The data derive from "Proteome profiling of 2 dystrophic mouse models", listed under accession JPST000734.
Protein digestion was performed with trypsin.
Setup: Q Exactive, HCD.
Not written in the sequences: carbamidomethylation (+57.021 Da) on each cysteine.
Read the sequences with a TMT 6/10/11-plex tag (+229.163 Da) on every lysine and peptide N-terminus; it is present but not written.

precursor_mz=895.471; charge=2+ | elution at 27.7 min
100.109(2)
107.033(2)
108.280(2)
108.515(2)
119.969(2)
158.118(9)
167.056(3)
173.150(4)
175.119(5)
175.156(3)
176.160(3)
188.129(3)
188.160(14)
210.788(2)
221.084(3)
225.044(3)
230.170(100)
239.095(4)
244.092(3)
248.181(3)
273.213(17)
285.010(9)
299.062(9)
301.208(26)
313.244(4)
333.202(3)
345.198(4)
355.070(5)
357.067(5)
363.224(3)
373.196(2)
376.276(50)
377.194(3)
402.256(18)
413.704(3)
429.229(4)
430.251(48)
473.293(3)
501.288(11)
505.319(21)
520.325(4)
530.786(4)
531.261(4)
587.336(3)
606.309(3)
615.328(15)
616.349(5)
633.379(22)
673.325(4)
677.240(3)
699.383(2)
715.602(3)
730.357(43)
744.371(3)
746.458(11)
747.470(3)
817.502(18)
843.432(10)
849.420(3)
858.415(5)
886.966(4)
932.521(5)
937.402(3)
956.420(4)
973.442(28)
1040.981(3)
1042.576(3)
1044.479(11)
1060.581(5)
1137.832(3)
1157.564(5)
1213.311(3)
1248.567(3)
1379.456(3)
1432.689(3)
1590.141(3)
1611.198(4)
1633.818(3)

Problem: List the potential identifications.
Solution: AEANDQDAIQEK
Match confidence: very high

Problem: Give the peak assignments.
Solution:
376.276  y1 +K
505.319  y2 +E
633.379  y3 +Q
746.458  y4 +I
817.502  y5 +A
932.521  y6 +D
1060.581  y7 +Q
301.208  b1 +A
430.251  b2 +E
501.288  b3 +A
615.328  b4 +N
730.357  b5 +D
858.415  b6 +Q
973.442  b7 +D
1044.479  b8 +A
1157.564  b9 +I
616.349  y3-NH3
1042.576  y7-H2O
956.420  b7-NH3
273.213  a1
402.256  a2
473.293  a3
587.336  a4
886.966  precursor-NH3++
244.092  internal DQ
230.170  whole tag

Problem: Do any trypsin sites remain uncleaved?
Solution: No missed sites.

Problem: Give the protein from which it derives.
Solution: Myotilin (Myot, Q9JIF9), residues 233 to 244.